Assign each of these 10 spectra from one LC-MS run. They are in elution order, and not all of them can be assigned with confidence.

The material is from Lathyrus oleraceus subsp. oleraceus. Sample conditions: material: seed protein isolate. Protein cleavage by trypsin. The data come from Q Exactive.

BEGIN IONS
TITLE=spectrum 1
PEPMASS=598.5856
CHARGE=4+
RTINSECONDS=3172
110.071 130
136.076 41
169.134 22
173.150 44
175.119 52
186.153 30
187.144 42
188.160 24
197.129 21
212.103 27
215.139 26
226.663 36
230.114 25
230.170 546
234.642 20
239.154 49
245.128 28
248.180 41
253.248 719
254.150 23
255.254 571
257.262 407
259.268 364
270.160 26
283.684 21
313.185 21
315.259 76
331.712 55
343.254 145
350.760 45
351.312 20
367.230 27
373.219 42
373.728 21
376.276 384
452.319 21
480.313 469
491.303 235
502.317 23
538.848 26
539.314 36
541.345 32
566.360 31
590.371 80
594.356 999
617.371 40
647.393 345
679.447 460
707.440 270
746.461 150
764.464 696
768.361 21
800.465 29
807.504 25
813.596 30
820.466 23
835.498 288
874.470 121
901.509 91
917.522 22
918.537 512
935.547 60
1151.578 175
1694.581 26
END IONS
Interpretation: (+229.16)-HLHQEYNLLNVGTTPVGIR selected as M+1
Probability correct: 90%
Modified residues: a TMT 6/10/11-plex tag on the N-terminus
Fragment ions: [(110.07, "immonium H"), (136.08, "immonium Y"), (175.12, "y1"), (230.17, "tag ion"), (313.19, "y6-NH3++"), (367.23, "b1"), (373.22, "b4++"), (452.32, "a2"), (480.31, "b2"), (541.35, "y5"), (617.37, "b3"), (800.47, "y8"), (874.47, "b5"), (1151.58, "b7")]

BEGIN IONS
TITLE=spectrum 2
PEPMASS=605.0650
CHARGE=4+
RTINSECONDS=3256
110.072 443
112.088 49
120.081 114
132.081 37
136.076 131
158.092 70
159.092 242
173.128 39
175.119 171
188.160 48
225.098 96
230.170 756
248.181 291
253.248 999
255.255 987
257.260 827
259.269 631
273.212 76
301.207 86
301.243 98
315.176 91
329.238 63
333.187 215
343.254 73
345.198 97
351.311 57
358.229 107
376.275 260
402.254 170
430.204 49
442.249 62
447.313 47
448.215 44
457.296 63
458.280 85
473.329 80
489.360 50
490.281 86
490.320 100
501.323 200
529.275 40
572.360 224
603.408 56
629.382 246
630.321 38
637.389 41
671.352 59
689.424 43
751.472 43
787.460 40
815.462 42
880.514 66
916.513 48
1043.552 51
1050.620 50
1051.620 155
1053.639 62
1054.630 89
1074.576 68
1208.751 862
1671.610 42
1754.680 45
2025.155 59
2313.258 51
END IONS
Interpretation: unidentified

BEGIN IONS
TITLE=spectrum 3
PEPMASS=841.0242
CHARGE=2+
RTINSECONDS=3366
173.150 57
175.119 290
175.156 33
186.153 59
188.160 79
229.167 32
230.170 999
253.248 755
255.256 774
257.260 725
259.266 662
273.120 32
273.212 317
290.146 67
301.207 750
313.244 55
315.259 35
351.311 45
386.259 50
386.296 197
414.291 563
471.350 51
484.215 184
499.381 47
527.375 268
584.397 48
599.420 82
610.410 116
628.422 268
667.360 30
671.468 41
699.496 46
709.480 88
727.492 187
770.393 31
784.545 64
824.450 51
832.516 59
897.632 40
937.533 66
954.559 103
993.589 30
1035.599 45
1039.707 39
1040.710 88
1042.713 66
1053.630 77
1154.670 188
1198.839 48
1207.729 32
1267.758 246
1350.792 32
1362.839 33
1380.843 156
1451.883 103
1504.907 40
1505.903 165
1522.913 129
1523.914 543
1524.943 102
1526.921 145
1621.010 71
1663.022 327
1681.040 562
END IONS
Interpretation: (+229.16)-AILTVLK(+229.16)PD(-18.01)DR
Probability correct: 85%
Other candidates: another sequence or form (15%)
Modified residues: a TMT 6/10/11-plex tag on the N-terminus, a TMT 6/10/11-plex tag on K7 and dehydration on D9
Fragment ions: [(175.12, "y1"), (230.17, "tag ion"), (273.12, "y2-NH3"), (273.21, "a1"), (290.15, "y2"), (301.21, "b1"), (386.30, "a2"), (414.29, "b2"), (484.22, "y4"), (499.38, "a3"), (527.38, "b3"), (599.42, "b7++"), (610.41, "b4-H2O"), (628.42, "b4"), (667.36, "int. K(+229.16)PD(-18.01)D"), (671.47, "int. TVLK(+229.16)"), (699.50, "a5"), (709.48, "b5-H2O"), (727.49, "b5"), (824.45, "y5-NH3"), (832.52, "parent-NH3++"), (937.53, "y6-NH3"), (954.56, "y6"), (1053.63, "y7"), (1154.67, "y8"), (1267.76, "y9"), (1362.84, "y10-H2O"), (1380.84, "y10"), (1681.04, "parent")]

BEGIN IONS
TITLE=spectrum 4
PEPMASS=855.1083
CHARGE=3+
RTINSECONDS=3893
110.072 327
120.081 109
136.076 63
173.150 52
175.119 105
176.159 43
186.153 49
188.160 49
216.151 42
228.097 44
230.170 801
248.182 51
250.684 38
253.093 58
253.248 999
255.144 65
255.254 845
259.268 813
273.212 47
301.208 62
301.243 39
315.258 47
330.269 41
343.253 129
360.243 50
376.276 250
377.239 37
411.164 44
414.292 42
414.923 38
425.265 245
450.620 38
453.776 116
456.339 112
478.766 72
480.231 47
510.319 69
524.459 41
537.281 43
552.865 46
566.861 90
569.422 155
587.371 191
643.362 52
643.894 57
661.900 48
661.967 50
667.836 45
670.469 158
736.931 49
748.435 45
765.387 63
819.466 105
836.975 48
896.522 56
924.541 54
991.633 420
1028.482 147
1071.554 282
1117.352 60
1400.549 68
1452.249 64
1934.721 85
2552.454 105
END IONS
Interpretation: [+229.1629]-ILLTC[+45.9877]HDFN[+0.9840]SQGIEQPNK[+229.1629] selected as M+1
Probability correct: 45%
Other candidates: [+229.1629]-ILLTC[+45.9877]HDFNSQ[+0.9840]GIEQPNK[+229.1629] selected as M+1 (15%); [+229.1629]-ILLTC[+45.9877]HDFNSQGIEQ[+0.9840]PNK[+229.1629] selected as M+1 (10%); [+229.1629]-ILLTC[+45.9877]HDFNSQGIEQPNK[+229.1629] selected as M+2 (5%); another sequence or form (25%)
Fragment ions, taking the likeliest candidate: [(110.07, "immonium H"), (120.08, "immonium F"), (230.17, "tag ion"), (315.26, "a1"), (343.25, "b1"), (376.28, "y1"), (456.34, "b2"), (478.77, "b6++"), (569.42, "b3"), (587.37, "y3"), (670.47, "b4"), (819.47, "b5"), (1028.48, "b16-NH3++"), (1071.55, "b7")]

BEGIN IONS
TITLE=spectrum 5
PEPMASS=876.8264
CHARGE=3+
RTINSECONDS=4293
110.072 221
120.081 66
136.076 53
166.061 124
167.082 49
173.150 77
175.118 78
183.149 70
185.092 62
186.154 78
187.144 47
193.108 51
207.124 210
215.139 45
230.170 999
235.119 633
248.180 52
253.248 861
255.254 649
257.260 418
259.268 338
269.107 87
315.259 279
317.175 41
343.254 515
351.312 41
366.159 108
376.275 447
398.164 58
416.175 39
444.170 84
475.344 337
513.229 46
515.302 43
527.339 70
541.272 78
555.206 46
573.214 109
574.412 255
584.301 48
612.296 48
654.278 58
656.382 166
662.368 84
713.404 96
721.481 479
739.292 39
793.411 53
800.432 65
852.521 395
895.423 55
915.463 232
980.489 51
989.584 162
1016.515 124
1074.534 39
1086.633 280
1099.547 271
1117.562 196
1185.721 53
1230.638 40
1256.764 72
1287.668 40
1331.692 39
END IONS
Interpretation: (+229.16)-IPSEGSDTTITPLPHMFVVK(+229.16) selected as M+1
Probability correct: 99%
Modified residues: a TMT 6/10/11-plex tag on the N-terminus and a TMT 6/10/11-plex tag on K20
Fragment ions: [(110.07, "immonium H"), (120.08, "immonium F"), (167.08, "int. PS-H2O"), (185.09, "int. PS"), (187.14, "int. TI-CO"), (207.12, "int. PH-CO"), (215.14, "int. TI"), (230.17, "tag ion"), (235.12, "int. PH"), (269.11, "int. HM"), (315.26, "a1"), (343.25, "b1"), (366.16, "int. PHM"), (376.28, "y1"), (416.18, "int. HMF"), (475.34, "y2"), (513.23, "int. PHMF"), (527.34, "b3"), (573.21, "int. PSEGSD"), (574.41, "y3"), (612.30, "int. PHMFV"), (656.38, "b4"), (713.40, "b5"), (721.48, "y4"), (800.43, "b6"), (852.52, "y5"), (915.46, "b7"), (989.58, "y6"), (1016.52, "b8"), (1086.63, "y7"), (1099.55, "b9-H2O"), (1117.56, "b9"), (1230.64, "b10"), (1331.69, "b11")]

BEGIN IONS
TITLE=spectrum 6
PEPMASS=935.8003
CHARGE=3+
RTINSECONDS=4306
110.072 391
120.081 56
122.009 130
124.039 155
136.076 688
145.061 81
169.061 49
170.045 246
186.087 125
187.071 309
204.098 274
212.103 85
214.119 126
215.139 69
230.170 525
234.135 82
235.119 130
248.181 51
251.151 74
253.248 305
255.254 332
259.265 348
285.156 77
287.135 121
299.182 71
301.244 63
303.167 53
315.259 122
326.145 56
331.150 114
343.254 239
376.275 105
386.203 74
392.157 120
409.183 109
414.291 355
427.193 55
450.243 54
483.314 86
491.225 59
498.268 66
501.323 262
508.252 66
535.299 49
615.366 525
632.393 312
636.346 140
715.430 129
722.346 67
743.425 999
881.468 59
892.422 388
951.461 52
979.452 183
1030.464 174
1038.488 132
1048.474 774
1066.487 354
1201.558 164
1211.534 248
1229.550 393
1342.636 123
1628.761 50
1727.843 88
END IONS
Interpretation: [+229.1629]-LASNQC[+45.9877]SSYITGQVLHPNGGTVVNA
Probability correct: 90%
Fragment ions: [(110.07, "immonium H"), (136.08, "immonium Y"), (186.09, "y2-H2O"), (187.07, "y2-NH3"), (204.10, "y2"), (212.10, "int. PN"), (214.12, "int. VN"), (215.14, "int. IT"), (230.17, "tag ion"), (235.12, "int. HP"), (251.15, "int. LH"), (285.16, "y3-H2O"), (287.14, "int. TGQ"), (303.17, "y3"), (315.26, "a1"), (326.15, "int. PNGG"), (343.25, "b1"), (386.20, "int. TGQV"), (414.29, "b2"), (427.19, "int. PNGGT"), (483.31, "b3-H2O"), (501.32, "b3"), (615.37, "b4"), (715.43, "a5"), (743.43, "b5"), (892.42, "b6"), (951.46, "a7"), (979.45, "b7"), (1038.49, "a8"), (1048.47, "b8-H2O"), (1066.49, "b8"), (1201.56, "a9"), (1211.53, "b9-H2O"), (1229.55, "b9"), (1342.64, "b10"), (1628.76, "b13"), (1727.84, "b14")]

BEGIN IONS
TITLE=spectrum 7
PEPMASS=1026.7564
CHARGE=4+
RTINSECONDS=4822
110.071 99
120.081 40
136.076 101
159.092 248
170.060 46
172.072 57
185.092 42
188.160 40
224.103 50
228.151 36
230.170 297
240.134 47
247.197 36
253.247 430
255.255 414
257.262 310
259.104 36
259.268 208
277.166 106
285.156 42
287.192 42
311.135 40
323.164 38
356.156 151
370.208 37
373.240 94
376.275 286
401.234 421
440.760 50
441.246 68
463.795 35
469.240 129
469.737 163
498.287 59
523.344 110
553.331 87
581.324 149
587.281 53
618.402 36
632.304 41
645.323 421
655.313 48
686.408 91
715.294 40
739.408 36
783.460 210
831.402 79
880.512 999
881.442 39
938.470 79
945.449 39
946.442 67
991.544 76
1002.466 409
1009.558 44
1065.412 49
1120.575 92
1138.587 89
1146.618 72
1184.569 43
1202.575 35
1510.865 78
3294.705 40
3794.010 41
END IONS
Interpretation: (+229.16)-GNPM(+15.99)WNGLSVPSGNLYAWDSTSTYIHEPPYFK(+229.16) selected as M+1
Probability correct: 65%
Other candidates: (+229.16)-GNPM(+15.99)WNGLSVPSGN(+0.98)LYAWDSTSTYIHEPPYFK(+229.16) (25%)
Fragment ions, taking the likeliest candidate: [(110.07, "immonium H"), (120.08, "immonium F"), (136.08, "immonium Y"), (159.09, "immonium W"), (172.07, "int. NG"), (185.09, "int. PS"), (230.17, "tag ion"), (259.10, "int. SGN"), (285.16, "int. NGL"), (287.19, "b1"), (356.16, "int. PSGN"), (373.24, "a2"), (376.28, "y1"), (401.23, "b2"), (440.76, "y5++"), (469.24, "int. PSGNL"), (498.29, "b3"), (523.34, "y2"), (581.32, "b4-CH4SO"), (632.30, "int. PSGNLY"), (645.32, "b4"), (686.41, "y3"), (783.46, "y4"), (831.40, "b5"), (880.51, "y5"), (881.44, "b6-CH4SO"), (938.47, "b7-CH4SO"), (945.45, "b6"), (991.54, "y6-H2O"), (1002.47, "b7"), (1009.56, "y6"), (1138.59, "b9-CH4SO"), (1146.62, "y7"), (1184.57, "b9-H2O"), (1202.58, "b9")]

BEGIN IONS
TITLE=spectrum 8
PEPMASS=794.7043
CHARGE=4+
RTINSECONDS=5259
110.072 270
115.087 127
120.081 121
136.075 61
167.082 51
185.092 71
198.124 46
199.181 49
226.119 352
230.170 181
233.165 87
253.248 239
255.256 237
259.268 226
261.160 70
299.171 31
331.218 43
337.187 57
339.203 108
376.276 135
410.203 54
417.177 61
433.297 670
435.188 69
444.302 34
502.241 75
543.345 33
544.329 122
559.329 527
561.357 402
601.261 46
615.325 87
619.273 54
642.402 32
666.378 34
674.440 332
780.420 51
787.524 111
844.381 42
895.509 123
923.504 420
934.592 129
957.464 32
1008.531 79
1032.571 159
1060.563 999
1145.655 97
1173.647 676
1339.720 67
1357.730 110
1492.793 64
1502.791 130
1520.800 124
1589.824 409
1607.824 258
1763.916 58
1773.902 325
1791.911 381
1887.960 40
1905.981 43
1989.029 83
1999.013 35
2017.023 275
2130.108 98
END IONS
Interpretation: (+229.16)-TIDPNGLHLPSYSPS(-18.01)PQLIFIIQGK(+229.16)
Probability correct: 20%
Other candidates: (+229.16)-TIDPNGLHLPS(-18.01)YSPSPQLIFIIQGK(+229.16) (10%); (+229.16)-TIDPNGLHLPSYS(-18.01)PSPQLIFIIQGK(+229.16) (10%); another sequence or form (60%)
Fragment ions, taking the likeliest candidate: [(110.07, "immonium H"), (120.08, "immonium F"), (136.08, "immonium Y"), (167.08, "int. PS(-18.01)"), (185.09, "int. PS"), (198.12, "int. PQ-CO"), (226.12, "int. PQ"), (230.17, "tag ion"), (233.17, "int. IF-CO"), (261.16, "int. IF"), (299.17, "int. IQG"), (331.22, "b1"), (339.20, "int. PQL"), (376.28, "y1"), (417.18, "int. YSPS(-18.01)"), (433.30, "y2"), (435.19, "int. PSYS"), (444.30, "b2"), (543.35, "y3-H2O"), (544.33, "y3-NH3"), (559.33, "b3"), (561.36, "y3"), (601.26, "int. PSYSPS(-18.01)"), (674.44, "y4"), (787.52, "y5"), (923.50, "b7-NH3"), (934.59, "y6"), (1008.53, "b17++"), (1060.56, "b8-NH3"), (1173.65, "b9-NH3"), (1357.73, "b11-NH3"), (1520.80, "b12-NH3"), (1607.82, "b13-NH3"), (1773.90, "b15-NH3"), (1999.01, "b17-NH3")]

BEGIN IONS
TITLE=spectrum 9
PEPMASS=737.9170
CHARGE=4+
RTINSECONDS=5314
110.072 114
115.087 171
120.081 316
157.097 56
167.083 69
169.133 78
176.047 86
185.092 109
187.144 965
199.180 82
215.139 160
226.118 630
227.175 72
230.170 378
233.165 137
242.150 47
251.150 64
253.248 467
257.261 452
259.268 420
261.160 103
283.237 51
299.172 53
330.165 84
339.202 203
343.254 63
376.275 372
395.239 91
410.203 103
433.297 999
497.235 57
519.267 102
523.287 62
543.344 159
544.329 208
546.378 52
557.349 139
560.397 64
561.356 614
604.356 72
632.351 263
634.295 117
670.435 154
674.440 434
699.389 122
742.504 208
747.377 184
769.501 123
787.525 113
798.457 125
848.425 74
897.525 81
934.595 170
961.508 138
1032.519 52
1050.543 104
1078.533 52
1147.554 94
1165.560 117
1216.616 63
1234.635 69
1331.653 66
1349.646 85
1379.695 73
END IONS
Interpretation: TIDPNGLHLPSFSPSPQLIFIIQGK(+229.16)
Probability correct: 90%
Modified residues: a TMT 6/10/11-plex tag on K25
Fragment ions: [(110.07, "immonium H"), (120.08, "immonium F"), (157.10, "int. PS-CO"), (167.08, "int. PS-H2O"), (185.09, "int. PS"), (187.14, "a2"), (199.18, "int. LI-CO"), (215.14, "b2"), (226.12, "int. PQ"), (227.18, "int. LI"), (230.17, "tag ion"), (233.17, "int. IF-CO"), (242.15, "int. QL"), (251.15, "int. LH"), (261.16, "int. IF"), (299.17, "int. IQG"), (330.17, "b3"), (339.20, "int. PQL"), (376.28, "y1"), (410.20, "int. PSPQ"), (433.30, "y2"), (519.27, "int. PNGLH"), (523.29, "int. PSPQL"), (543.34, "y3-H2O"), (544.33, "y3-NH3"), (561.36, "y3"), (632.35, "int. PNGLHL"), (674.44, "y4"), (787.53, "y5"), (848.43, "b8"), (934.60, "y6"), (961.51, "b9"), (1379.70, "b13")]

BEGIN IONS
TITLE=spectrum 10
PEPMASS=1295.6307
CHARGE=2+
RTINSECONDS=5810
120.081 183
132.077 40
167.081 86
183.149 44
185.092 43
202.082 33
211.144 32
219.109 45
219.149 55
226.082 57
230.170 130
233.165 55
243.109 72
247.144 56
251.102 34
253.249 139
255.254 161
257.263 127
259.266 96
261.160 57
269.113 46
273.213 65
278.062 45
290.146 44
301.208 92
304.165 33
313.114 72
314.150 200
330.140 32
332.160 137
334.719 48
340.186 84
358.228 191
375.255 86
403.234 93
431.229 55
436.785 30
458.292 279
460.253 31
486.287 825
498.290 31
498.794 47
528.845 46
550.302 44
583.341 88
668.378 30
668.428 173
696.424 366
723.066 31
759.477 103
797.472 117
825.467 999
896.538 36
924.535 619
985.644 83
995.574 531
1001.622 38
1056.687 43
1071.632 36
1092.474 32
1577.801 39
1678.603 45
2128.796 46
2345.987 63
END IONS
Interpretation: [+229.1629]-AGQPIEVAPSFVFLASNQC[+45.9877]SSY
Probability correct: 90%
Fragment ions: [(120.08, "immonium F"), (167.08, "int. PS-H2O"), (183.15, "int. PI-CO"), (185.09, "int. PS"), (202.08, "int. SN"), (211.14, "int. PI"), (219.15, "int. FV-CO"), (230.17, "tag ion"), (233.17, "int. FL-CO"), (243.11, "int. NQ"), (247.14, "int. FV"), (251.10, "y2-H2O"), (261.16, "int. FL"), (269.11, "y2"), (273.21, "a1"), (278.06, "int. QC[+45.9877]"), (301.21, "b1"), (314.15, "int. PSF-H2O"), (330.14, "int. SNQ"), (332.16, "int. PSF"), (340.19, "int. PIE"), (358.23, "b2"), (431.23, "int. PSFV"), (458.29, "a3"), (486.29, "b3"), (583.34, "b4"), (668.43, "a5"), (696.42, "b5"), (797.47, "a6"), (825.47, "b6"), (896.54, "a7"), (924.54, "b7"), (995.57, "b8")]